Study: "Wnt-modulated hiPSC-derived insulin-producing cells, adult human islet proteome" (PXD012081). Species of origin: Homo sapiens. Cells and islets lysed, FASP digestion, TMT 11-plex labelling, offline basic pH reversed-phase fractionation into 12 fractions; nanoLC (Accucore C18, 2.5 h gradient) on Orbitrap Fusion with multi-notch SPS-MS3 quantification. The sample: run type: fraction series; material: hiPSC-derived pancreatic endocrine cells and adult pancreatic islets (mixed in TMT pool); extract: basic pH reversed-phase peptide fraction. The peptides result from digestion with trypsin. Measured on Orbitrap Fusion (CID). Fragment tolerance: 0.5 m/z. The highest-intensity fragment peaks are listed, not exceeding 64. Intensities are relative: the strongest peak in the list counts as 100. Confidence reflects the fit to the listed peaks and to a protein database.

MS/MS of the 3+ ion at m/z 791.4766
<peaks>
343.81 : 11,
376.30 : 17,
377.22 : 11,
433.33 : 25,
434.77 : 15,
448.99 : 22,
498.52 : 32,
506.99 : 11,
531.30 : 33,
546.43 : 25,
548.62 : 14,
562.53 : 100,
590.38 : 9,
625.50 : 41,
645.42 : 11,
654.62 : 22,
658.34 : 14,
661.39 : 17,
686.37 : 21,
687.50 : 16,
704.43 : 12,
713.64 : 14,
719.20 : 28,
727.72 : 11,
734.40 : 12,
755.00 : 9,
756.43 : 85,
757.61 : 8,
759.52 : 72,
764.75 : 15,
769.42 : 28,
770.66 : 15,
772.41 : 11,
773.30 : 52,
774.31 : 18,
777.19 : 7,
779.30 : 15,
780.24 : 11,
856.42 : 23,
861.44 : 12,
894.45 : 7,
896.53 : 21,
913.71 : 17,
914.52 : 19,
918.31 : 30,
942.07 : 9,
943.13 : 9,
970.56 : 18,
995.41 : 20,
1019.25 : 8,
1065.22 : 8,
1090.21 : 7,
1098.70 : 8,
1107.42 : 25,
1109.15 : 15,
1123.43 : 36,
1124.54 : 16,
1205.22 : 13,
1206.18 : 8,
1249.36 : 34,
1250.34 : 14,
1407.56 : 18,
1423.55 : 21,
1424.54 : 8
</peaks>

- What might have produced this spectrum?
  (tmt)-K(tmt)VPIVQPSFGAEDLGK(tmt)
Certainty: confident

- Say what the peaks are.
  376.30 -> y1, 433.33 -> y2, 546.43 -> y3, 661.39 -> y4, 861.44 -> y6, 918.31 -> y7, 1249.36 -> y10, 625.50 -> y10++, 686.37 -> b2, 343.81 -> b2++, 896.53 -> b4, 448.99 -> b4++, 995.41 -> b5, 498.52 -> b5++, 1123.43 -> b6, 562.53 -> b6++, 654.62 -> b8++, 727.72 -> b9++, 756.43 -> b10++, 856.42 -> b12++, 970.56 -> b14++, 773.30 -> y5-NH3, 645.42 -> b8-H2O++, 658.34 -> a2, 774.31 -> y5-NH3 13C, 1124.54 -> b6 13C, 1250.34 -> y10 13C

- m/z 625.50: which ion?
  What appears at m/z 625.50 is y10++, namely the last 10 residues (PSFGAEDLGK), charge 2+.

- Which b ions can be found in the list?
  b2, b4, b5, b6, b8, b9, b10, b12 and b14.